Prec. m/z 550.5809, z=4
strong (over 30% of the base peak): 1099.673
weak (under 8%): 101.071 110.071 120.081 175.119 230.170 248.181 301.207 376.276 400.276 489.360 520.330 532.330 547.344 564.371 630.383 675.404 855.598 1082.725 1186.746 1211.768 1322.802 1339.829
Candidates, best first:
1. [TMT6plex]-AVFQANQENLPILK[TMT6plex]R, 99%
Chemical formula: C94[13C]8H169N25[15N]2O26; Monoisotopic mass: 2198.2941 Da; Error: +0.2 ppm; Protein match: Sodium/potassium-transporting ATPase subunit alpha-1 (ATP1A1, P05023); Residues the ladder does not order: A5-N6, N9-L10, P11-K14
Peak assignments: {"Q immonium": 101.071, "F immonium": 120.081, "y1": 175.119, "whole tag": 230.170, "b1": 301.207, "b2": 400.276, "b3": 547.344, "b4": 675.404, "y5": 855.598, "y7": 1082.725, "y8": 1211.768, "y9-NH3": 1322.802, "y9": 1339.829}

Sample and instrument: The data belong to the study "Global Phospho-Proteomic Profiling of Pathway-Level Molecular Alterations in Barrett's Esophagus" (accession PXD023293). Origin (species): Homo sapiens. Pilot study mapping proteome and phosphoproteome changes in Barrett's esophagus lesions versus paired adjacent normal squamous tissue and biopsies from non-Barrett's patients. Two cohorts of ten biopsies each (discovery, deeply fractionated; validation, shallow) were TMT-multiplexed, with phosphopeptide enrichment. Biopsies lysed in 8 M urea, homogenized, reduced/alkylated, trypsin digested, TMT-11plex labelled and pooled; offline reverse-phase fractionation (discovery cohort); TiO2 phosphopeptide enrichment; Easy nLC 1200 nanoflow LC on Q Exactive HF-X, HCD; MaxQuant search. Cleavage enzyme: trypsin. Spectrometer: Q Exactive HF-X. These are deconvoluted peaks, so an ion of higher charge, the precursor included, can appear at its 1+ m/z.